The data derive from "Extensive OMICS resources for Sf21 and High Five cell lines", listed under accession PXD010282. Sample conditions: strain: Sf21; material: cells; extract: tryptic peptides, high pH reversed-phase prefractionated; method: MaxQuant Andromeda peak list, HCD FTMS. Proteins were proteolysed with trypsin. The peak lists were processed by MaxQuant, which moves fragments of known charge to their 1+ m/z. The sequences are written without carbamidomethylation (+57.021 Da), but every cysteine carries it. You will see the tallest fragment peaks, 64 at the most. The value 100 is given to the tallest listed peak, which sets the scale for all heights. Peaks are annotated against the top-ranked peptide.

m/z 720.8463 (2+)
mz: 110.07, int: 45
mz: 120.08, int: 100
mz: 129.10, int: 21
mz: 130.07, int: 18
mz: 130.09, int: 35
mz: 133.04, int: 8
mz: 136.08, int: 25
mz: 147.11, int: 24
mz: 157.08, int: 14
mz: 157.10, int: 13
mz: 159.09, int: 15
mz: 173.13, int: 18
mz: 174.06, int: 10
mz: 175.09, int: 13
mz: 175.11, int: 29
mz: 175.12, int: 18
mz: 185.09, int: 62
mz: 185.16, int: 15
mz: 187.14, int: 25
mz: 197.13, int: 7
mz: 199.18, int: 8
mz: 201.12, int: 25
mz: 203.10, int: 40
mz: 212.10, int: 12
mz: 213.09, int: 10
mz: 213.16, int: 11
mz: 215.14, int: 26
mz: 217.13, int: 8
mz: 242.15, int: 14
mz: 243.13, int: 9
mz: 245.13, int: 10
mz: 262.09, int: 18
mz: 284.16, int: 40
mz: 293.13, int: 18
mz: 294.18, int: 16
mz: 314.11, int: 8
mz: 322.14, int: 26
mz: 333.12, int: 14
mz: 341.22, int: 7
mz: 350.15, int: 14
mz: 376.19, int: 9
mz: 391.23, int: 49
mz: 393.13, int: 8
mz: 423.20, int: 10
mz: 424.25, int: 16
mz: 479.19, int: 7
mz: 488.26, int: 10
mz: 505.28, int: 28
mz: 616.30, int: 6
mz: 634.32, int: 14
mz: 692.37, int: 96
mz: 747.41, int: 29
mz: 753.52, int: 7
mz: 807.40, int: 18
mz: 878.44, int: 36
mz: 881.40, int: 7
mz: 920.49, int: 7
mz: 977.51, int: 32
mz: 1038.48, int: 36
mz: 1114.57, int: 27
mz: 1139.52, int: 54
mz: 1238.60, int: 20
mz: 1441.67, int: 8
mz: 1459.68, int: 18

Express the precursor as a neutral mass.
Subtract 1.00728 from the m/z and multiply the result by 2: 1439.678 Da.

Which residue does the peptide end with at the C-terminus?
Lysine, i.e. K.

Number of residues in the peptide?
Length: 12 residues.

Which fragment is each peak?
Imm-F: 120.08
y1-H2O: 129.10
y1-NH3: 130.09
Imm-C(cam): 133.04
y1: 147.11
TV-CO internal: 173.13
a2: 175.11
b2-H2O: 185.09
TV internal: 201.12
b2: 203.10
NP internal: 212.10
LE-CO internal: 215.14
PF-CO internal: 217.13
LE internal: 243.13
PF internal: 245.13
TC internal: 262.09
b3-H2O: 284.16
y2: 294.18
y3: 391.23
TCM internal: 393.13
y4: 505.28
y5-H2O: 616.30
y5: 634.32
y6: 747.41
y7: 878.44
y8: 1038.48
y9: 1139.52
y10: 1238.60

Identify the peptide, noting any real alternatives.
1. TTVTCMLENPFK (secure, 99%)

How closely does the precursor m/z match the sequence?
Calculated m/z 720.8467 implies an error of -0.6 ppm.

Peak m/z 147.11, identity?
m/z 147.11 is identified as y1, representing the last residue (K), charge 1+.

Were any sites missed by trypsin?
No.